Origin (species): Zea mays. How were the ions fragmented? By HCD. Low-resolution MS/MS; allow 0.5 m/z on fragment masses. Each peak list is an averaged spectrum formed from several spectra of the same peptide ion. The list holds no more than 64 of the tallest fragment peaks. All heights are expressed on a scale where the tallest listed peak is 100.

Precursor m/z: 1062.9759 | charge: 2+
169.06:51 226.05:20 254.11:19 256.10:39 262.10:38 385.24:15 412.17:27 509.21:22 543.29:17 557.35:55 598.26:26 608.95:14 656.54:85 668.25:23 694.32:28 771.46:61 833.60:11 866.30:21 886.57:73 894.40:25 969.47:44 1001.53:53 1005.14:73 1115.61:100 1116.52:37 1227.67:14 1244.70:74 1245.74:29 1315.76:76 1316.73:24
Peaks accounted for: y5 = 557.35 | y6 = 656.54 | y7 = 771.46 | y8 = 886.57 | y9 = 1001.53 | y10 = 1115.61 | y11 = 1244.70 | y12 = 1315.76 | b2 = 169.06 | b3 = 256.10 | y11-NH3 = 1227.67 | b5-H2O = 412.17 | b7-H3PO4 = 598.26 | a7 = 668.25 | y10 M+1 = 1116.52 | y11 M+1 = 1245.74 | y12 M+1 = 1316.73
What it could be:
1. APSSSS[Phospho]VNAENDDDVLGLVR (40%)
2. APSS[Phospho]SSVNAENDDDVLGLVR (25%)
3. APSSS[Phospho]SVNAENDDDVLGLVR (25%)
4. APS[Phospho]SSSVNAENDDDVLGLVR (10%)
The fragments leave the site open.